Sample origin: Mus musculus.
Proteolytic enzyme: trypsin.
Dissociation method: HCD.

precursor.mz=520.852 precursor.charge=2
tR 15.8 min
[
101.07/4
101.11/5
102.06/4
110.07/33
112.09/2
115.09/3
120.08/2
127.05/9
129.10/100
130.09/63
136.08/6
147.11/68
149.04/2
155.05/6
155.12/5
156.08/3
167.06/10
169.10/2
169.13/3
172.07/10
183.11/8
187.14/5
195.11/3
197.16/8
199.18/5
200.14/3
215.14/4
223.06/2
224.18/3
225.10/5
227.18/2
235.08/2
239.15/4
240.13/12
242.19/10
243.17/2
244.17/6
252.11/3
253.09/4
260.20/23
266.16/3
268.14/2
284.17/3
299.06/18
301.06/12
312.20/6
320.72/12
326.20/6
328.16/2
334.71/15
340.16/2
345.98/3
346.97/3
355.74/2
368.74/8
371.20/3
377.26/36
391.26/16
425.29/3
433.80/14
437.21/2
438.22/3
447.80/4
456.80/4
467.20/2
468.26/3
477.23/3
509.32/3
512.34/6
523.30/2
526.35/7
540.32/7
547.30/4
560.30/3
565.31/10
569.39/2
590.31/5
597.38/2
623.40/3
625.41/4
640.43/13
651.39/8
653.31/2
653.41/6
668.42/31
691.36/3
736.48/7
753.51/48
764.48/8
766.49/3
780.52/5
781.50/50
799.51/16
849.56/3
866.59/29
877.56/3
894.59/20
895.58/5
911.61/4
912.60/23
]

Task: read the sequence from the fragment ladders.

Taking the precursor at m/z 520.852 with its charge of 2+, we get a neutral mass of 1039.689 Da.

y ions read from the C-terminal end; the starting point is water plus a proton (19.018):
y1 147.11: +128.09 = K
y2 260.20: +113.09 = L/I
y? 799.51: +539.31 = an unread stretch
y? 912.60: +113.09 = L/I
How far from the last y ion to MH+? 128.10 = K

The b ladder begins at 1.007 (a proton) and is read from the N-terminus:
b2 242.19: +241.18 = tentatively K + L/I, order unknown
b4 526.35: +284.16 = tentatively Q + R, order unknown
b5 597.38: +71.03 = A
b6 668.42: +71.04 = A
b7 781.50: +113.08 = L/I
b8 894.59: +113.09 = L/I
From the last b ion up to MH+ less water: 128.10 = K

Combined: KL[284.16]AALLK. These steps give only the mass of each gap. L stands for leucine or isoleucine, which have the same mass.

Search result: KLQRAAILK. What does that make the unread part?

284.16 Da is QR, whose residues add up to 284.160.
Calculated mass 1039.687 Da; observed 1039.689 Da.

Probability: 0.99
Explained peaks:
m/z 101.07: immonium Q
m/z 101.11: a1
m/z 112.09: immonium R-NH3
m/z 129.10: y1-H2O
m/z 130.09: y1-NH3
m/z 147.11: y1
m/z 199.18: internal IL-CO
m/z 224.18: b2-H2O
m/z 227.18: internal IL
m/z 242.19: b2
m/z 243.17: y2-NH3
m/z 260.20: y2
m/z 326.20: b6-NH3++
m/z 334.71: b6++
m/z 391.26: b7++
m/z 447.80: b8++
m/z 456.80: y8++
m/z 509.32: b4-NH3
m/z 512.34: p-NH3++
m/z 526.35: b4
m/z 569.39: a5
m/z 597.38: b5
m/z 640.43: a6
m/z 651.39: b6-NH3
m/z 668.42: b6
m/z 753.51: a7
m/z 764.48: b7-NH3
m/z 781.50: b7
m/z 799.51: y7
m/z 866.59: a8
m/z 877.56: b8-NH3
m/z 894.59: b8
m/z 895.58: y8-NH3
m/z 912.60: y8